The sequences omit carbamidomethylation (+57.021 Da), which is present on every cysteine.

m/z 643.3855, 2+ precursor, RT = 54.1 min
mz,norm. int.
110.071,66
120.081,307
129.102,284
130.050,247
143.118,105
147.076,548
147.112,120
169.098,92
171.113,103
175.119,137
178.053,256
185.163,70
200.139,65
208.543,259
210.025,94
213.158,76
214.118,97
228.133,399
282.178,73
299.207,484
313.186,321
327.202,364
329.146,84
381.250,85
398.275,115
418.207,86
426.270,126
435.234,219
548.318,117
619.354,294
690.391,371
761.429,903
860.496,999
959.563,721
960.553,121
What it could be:
1. LGGVVVAAALPYR (0.99)
Elemental formula: C60H100N16O15; Theoretical neutral mass: 1284.7554 Da; Intensity explained: 69%; Cleavages seen: 10 of 12; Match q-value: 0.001; Species: Amycolatopsis mediterranei; Specificity: one end was not made by the enzyme; Order not fixed by the main ion series: L1-G2, P11-Y12
Assignments:
175.119  y1
435.234  y3
548.318  y4
619.354  y5
690.391  y6
761.429  y7
860.496  y8
959.563  y9
171.113  b2
228.133  b3
327.202  b4
426.270  b5
418.207  y3-NH3
143.118  a2
200.139  a3
299.207  a4
398.275  a5
214.118  internal-GGV
282.178  internal-ALP
313.186  internal-GGVV

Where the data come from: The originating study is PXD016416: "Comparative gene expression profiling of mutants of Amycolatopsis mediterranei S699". Biological source: Amycolatopsis mediterranei S699. Conditions of this sample: material: cells. The protein sample was treated with trypsin for digestion. Mass spectrometer used: Q Exactive.